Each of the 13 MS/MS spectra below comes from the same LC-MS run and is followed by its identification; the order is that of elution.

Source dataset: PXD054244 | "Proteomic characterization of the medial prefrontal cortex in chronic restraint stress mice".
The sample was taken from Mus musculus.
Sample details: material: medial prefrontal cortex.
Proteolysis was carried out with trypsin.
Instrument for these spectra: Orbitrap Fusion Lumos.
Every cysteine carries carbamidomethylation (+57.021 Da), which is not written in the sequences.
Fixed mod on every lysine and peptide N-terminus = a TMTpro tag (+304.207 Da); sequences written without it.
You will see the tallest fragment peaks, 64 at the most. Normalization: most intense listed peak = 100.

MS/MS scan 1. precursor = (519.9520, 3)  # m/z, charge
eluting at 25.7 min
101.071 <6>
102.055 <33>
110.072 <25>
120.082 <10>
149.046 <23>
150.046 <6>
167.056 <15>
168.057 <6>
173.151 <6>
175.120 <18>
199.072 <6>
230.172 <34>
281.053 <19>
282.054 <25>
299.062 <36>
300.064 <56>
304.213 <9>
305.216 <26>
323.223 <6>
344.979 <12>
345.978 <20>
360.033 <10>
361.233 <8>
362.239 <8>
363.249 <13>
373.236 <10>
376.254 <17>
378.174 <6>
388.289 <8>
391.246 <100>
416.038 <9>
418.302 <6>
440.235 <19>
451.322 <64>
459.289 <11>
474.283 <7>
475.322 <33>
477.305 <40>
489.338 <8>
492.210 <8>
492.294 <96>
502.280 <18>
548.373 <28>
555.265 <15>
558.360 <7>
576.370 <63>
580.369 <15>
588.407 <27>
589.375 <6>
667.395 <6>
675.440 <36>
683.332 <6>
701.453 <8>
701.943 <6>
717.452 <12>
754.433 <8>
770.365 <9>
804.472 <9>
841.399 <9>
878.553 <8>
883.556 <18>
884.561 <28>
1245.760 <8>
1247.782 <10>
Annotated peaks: 101.071 imm Q, 102.055 imm E, 110.072 imm H, 175.120 y1, 305.216 cleaved tag, 362.239 b1, 440.235 y4, 475.322 b2, 555.265 y5, 588.407 b3, 683.332 y6, 717.452 b4, 770.365 y7, 841.399 y8
Suggested sequence: GLLEASQDGAHR 90%
Formula: C59[13C]7H109N19[15N]2O22; Intensity explained: 20%
Another precursor seems to contribute: ATVVESSEK (3+), giving 451.322 y1, 477.305 b2, 576.370 b3, 580.369 y2, 667.395 y3, 675.440 b4, 754.433 y4

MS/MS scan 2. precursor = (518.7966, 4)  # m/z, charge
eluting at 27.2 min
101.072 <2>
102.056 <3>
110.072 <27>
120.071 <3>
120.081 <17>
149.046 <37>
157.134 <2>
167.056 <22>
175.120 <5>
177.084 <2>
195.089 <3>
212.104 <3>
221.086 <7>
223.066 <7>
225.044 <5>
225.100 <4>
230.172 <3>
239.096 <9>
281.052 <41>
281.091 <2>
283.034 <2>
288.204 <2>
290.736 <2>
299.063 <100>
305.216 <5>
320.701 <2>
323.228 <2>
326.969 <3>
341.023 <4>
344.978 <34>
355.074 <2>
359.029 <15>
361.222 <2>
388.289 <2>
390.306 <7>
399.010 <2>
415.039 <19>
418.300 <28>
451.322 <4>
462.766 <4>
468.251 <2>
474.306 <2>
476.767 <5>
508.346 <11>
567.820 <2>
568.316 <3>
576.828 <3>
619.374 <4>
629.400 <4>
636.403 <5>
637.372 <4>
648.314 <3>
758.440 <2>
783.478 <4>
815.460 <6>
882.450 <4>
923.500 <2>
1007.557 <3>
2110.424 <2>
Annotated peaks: 101.072 imm Q, 102.056 imm E, 110.072 imm H, 120.081 imm F, 305.216 cleaved tag, 390.306 a1, 418.300 b1, 451.322 y1, 468.251 b6-NH3 2+, 476.767 b6 2+, 508.346 y2, 567.820 b8-H2O 2+, 568.316 b8-NH3 2+, 576.828 b8 2+, 619.374 y3-NH3, 629.400 b3, 636.403 y3, 648.314 int PNEGHI, 758.440 b4, 783.478 y4, 815.460 b5, 1007.557 y6
Suggested sequence: IPNEGHISHFQGK 99%
Formula: C81[13C]14H148N22[15N]4O25; Intensity explained: 29%

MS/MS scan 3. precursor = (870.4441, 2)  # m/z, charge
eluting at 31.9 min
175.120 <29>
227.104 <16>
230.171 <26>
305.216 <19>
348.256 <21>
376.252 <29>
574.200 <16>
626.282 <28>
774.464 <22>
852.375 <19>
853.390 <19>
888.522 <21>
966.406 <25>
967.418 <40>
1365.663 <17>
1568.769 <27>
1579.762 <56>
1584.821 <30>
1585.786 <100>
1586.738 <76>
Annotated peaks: 175.120 y1, 305.216 cleaved tag, 348.256 a1, 376.252 b1, 626.282 y4, 774.464 b5, 852.375 y6, 888.522 b6, 966.406 y7
Suggested sequence: ALGVENPECYQR 90%
Formula: C68[13C]7H119N19[15N]2O24S; Intensity explained: 34%

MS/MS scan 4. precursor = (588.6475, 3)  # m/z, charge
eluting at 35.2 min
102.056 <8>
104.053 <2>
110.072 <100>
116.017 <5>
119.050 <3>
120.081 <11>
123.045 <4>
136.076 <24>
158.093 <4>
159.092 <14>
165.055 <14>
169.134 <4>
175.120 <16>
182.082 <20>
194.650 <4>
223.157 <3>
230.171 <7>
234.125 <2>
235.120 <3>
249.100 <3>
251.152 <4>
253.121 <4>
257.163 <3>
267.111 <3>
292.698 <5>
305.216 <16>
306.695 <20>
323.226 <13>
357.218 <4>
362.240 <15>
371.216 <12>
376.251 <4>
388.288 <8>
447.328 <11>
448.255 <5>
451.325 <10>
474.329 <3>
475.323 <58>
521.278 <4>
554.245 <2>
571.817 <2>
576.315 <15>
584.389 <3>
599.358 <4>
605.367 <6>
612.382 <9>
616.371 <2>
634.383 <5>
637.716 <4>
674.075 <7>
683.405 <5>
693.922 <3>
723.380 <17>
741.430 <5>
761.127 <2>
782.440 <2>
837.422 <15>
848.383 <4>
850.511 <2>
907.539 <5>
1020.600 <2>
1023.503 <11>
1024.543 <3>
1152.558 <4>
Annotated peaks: 102.056 imm E, 110.072 imm H, 120.081 imm F, 158.093 y1-NH3, 159.092 imm W, 175.120 y1, 223.157 int IH-CO, 249.100 int HE-H2O, 251.152 int IH, 257.163 y2-NH3, 267.111 int HE, 305.216 cleaved tag, 306.695 b3 2+, 362.240 b1, 371.216 b4 2+, 447.328 a2, 448.255 y4, 475.323 b2, 521.278 b6 2+, 576.315 y6, 584.389 a3, 612.382 b3, 723.380 y7, 741.430 b4, 837.422 y8, 1023.503 y9, 1152.558 y10
Suggested sequence: GIHEWNFGASSVR 99%
Formula: C73[13C]7H119N21[15N]2O22; Intensity explained: 65%

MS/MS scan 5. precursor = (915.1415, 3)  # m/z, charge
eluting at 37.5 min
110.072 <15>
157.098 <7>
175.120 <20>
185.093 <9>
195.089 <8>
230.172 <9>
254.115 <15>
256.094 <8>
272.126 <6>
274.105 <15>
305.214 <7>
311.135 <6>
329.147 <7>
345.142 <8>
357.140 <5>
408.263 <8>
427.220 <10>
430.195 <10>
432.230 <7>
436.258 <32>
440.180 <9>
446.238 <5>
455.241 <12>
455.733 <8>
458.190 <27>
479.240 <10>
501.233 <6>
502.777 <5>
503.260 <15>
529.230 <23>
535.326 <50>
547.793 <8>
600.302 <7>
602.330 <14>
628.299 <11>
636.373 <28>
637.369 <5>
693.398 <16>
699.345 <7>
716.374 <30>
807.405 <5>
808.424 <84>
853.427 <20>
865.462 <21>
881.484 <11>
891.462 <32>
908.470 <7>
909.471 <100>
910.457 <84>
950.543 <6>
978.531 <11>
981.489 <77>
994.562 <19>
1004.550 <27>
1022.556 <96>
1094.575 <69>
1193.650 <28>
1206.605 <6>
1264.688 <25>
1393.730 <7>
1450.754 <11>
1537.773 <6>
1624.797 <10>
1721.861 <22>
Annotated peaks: 110.072 imm H, 157.098 int PS-CO, 175.120 y1, 185.093 int PS, 195.089 int GH, 254.115 int PSS-H2O, 256.094 int TGD-H2O, 272.126 int PSS, 274.105 int TGD, 305.214 cleaved tag, 311.135 int AQE-H2O, 329.147 int AQE, 345.142 int SGEA, 408.263 a1, 427.220 y7 2+, 436.258 b1, 455.733 y8 2+, 458.190 int PSSGE, 503.260 y4, 529.230 int PSSGEA, 535.326 b2, 547.793 y10 2+, 602.330 y5, 636.373 b3, 693.398 b4, 699.345 y6-NH3, 716.374 y6, 808.424 b5, 853.427 y7, 891.462 b6-H2O, 909.471 b6, 910.457 y8, 981.489 y9, 994.562 a7, 1004.550 b7-H2O, 1022.556 b7, 1094.575 y10, 1193.650 y11, 1264.688 y12, 1393.730 y13, 1450.754 y14, 1537.773 y15, 1624.797 y16, 1721.861 y17
Suggested sequence: MVTGDTLPSSGEAVLAGHNVAQER 99%
Formula: C109[13C]7H192N32[15N]2O40S; Intensity explained: 87%

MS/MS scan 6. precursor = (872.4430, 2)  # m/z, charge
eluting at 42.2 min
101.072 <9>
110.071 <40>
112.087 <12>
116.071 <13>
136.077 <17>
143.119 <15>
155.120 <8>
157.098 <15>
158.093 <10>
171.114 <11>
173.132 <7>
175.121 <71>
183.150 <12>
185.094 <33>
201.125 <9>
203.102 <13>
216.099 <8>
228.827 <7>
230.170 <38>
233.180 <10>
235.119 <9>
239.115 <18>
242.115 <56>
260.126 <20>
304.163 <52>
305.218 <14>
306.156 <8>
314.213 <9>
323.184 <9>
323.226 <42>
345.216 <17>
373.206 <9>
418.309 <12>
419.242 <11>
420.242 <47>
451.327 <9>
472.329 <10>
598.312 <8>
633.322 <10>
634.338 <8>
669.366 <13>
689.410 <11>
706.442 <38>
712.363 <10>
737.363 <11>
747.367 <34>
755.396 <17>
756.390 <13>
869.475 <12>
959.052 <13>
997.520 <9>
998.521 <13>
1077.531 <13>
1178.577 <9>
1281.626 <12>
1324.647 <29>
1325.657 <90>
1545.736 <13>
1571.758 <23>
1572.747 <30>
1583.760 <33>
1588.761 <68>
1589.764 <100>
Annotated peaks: 112.087 imm R-NH3, 158.093 y1-NH3, 175.121 y1, 304.163 y2, 305.218 cleaved tag, 420.242 b1, 633.322 y5, 747.367 y6, 755.396 b4, 997.520 b6, 1324.647 y11
Suggested sequence: DFTSLENTVEER 99%
Formula: C68[13C]7H119N17[15N]2O28; Intensity explained: 23%

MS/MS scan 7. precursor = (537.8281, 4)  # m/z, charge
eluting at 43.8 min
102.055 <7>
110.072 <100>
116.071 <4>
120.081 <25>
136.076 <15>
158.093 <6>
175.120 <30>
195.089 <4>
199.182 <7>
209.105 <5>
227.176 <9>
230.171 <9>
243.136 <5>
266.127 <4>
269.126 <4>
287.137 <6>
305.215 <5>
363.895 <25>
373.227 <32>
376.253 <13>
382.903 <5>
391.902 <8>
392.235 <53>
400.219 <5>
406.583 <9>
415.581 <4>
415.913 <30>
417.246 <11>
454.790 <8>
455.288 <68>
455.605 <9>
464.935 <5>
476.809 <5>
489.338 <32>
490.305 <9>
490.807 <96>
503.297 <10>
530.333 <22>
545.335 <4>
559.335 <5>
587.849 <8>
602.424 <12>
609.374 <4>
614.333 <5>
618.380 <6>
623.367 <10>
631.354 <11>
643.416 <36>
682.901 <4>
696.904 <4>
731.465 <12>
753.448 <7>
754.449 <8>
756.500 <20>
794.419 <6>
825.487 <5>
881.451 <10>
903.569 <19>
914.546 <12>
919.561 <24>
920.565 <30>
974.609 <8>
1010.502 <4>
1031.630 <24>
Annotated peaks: 102.055 imm E, 110.072 imm H, 120.081 imm F, 158.093 y1-NH3, 175.120 y1, 195.089 int HG, 199.182 int LL-CO, 209.105 int AH, 227.176 int LL, 243.136 int LE, 266.127 int AHG, 287.137 y2-NH3, 305.215 cleaved tag, 373.227 b5 3+, 392.235 b6 3+, 400.219 y3-NH3, 415.913 b7 3+, 417.246 y3, 455.288 b3 2+, 464.935 b8 3+, 490.807 b4 2+, 530.333 y4, 559.335 b5 2+, 587.849 b6 2+, 623.367 b7 2+, 643.416 y5, 696.904 b8 2+, 753.448 b9 2+, 756.500 y6, 903.569 y7, 974.609 y8, 1031.630 y9
Suggested sequence: KGDAHGAFLLLLER 99%
Formula: C86[13C]14H164N22[15N]4O25; Intensity explained: 68%
Another precursor seems to contribute: ALIESYQNLTR (3+), giving 489.338 b2, 503.297 y4, 602.424 b3, 631.354 y5, 731.465 b4, 794.419 y6, 881.451 y7, 1010.502 y8

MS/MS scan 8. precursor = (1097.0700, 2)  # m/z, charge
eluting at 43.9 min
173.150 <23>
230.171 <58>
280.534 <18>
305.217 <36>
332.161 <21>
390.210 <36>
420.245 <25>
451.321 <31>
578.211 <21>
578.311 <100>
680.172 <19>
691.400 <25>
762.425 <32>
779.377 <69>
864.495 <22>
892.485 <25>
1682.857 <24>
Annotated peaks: 305.217 cleaved tag, 451.321 y1, 578.311 b3, 691.400 b4, 762.425 b5
Suggested sequence: TGDIALMDEQGFCK 90%
Formula: C82[13C]14H155N19[15N]4O30S2; Intensity explained: 38%

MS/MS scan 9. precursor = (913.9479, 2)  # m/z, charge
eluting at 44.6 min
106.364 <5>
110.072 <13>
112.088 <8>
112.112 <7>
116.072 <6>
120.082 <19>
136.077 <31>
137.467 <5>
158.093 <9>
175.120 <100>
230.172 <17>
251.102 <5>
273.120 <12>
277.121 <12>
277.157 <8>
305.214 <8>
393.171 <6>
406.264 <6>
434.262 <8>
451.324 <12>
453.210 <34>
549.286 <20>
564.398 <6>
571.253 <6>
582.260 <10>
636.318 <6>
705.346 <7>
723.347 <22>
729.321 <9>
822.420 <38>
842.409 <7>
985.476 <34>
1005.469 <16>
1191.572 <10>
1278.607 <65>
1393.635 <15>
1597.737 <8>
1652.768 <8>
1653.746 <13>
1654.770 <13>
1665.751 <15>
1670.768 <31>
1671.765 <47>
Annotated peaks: 112.088 imm R-NH3, 120.082 imm F, 136.077 imm Y, 158.093 y1-NH3, 175.120 y1, 273.120 y2-NH3, 277.121 int FE, 277.157 int YI, 305.214 cleaved tag, 406.264 a1, 434.262 b1, 453.210 y3, 549.286 b2, 582.260 y4, 636.318 b3, 705.346 b4-H2O, 723.347 b4, 729.321 y5, 822.420 b5, 842.409 y6, 985.476 b6, 1005.469 y7, 1191.572 y9, 1278.607 y10, 1393.635 y11, 1652.768 b11
Suggested sequence: EDSSVYIFEYDR 99%
Formula: C76[13C]7H120N16[15N]2O28; Intensity explained: 71%

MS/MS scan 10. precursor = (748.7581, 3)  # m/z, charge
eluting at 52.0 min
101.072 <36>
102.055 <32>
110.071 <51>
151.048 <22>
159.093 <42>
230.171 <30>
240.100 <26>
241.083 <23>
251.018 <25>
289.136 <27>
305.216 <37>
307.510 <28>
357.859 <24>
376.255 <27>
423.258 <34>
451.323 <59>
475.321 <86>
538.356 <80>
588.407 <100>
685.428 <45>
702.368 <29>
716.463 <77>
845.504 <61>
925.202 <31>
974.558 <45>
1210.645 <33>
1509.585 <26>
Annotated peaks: 101.072 imm Q, 102.055 imm E, 159.093 imm W, 305.216 cleaved tag, 376.255 b1, 451.323 y1, 475.321 b2, 538.356 y2, 588.407 b3, 685.428 y3, 716.463 b4, 845.504 b5, 974.558 b6
Suggested sequence: AVLQEEQASLWFSK 99%
Formula: C91[13C]14H164N20[15N]4O29; Intensity explained: 64%

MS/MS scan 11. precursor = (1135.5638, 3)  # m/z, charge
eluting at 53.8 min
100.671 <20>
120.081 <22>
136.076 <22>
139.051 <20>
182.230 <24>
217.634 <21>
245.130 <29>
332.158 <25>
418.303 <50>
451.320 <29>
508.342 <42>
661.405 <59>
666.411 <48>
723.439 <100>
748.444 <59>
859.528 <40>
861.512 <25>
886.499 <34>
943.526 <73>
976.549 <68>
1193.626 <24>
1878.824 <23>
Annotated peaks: 120.081 imm F, 136.076 imm Y, 245.130 int PF, 418.303 b1, 451.320 y1, 508.342 y2, 661.405 b3, 666.411 y4, 723.439 y5, 748.444 b4, 861.512 b5, 886.499 y6, 943.526 y7, 976.549 b6, 1193.626 y9
Suggested sequence: IGWSLDSCSTQLGEEPFSYGYGGTGK 90%
Formula: C139[13C]14H228N32[15N]4O49S; Intensity explained: 80%

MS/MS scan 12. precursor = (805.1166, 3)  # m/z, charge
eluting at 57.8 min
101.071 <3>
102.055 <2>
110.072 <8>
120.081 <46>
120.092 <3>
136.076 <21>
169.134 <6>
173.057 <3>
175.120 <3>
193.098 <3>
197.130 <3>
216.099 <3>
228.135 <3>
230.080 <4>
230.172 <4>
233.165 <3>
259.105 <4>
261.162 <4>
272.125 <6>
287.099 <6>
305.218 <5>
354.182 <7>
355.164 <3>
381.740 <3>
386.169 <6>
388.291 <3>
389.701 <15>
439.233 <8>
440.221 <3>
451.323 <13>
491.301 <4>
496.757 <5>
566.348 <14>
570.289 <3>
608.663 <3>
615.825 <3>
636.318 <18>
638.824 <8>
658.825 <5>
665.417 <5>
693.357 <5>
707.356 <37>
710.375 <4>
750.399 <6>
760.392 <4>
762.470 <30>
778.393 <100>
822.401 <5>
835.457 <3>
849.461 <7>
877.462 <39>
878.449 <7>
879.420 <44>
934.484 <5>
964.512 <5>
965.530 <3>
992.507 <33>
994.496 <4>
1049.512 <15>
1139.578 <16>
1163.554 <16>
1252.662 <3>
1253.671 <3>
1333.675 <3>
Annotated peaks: 101.071 imm Q, 102.055 imm E, 120.081 imm F, 305.218 cleaved tag, 381.740 y4 2+, 451.323 y1, 491.301 b1, 566.348 y2, 665.417 y3, 693.357 b3, 762.470 y4, 822.401 b4, 879.420 b5, 964.512 a6, 992.507 b6, 1139.578 b7, 1252.662 b8, 1253.671 b8 iso1
Suggested sequence: WSDEGIFLLASQPVDK 99%
Formula: C99[13C]14H175N21[15N]4O32; Intensity explained: 36%

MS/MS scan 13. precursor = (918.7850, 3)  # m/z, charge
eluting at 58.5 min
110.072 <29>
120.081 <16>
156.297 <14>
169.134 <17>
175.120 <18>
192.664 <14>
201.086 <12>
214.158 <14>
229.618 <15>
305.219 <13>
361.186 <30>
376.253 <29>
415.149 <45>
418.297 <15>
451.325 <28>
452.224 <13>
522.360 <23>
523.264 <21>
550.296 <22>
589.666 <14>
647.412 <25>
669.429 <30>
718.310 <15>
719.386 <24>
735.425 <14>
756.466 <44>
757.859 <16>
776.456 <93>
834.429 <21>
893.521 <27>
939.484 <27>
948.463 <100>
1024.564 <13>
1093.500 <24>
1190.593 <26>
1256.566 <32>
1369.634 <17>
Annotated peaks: 120.081 imm F, 175.120 y1, 361.186 y3, 418.297 b1, 718.310 y6, 719.386 b4, 834.429 b5, 948.463 b6, 1093.500 y9, 1256.566 y10, 1369.634 y11
Suggested sequence: LEGDDNPVQLIYFVENQDGER 90%
Formula: C114[13C]7H185N29[15N]2O42; Intensity explained: 33%
Another precursor seems to contribute: AIGTEPDSDVLSEIMHSFAK (3+), giving 522.360 y2, 647.412 b4, 669.429 y3, 893.521 y5, 1024.564 y6, 1190.593 b9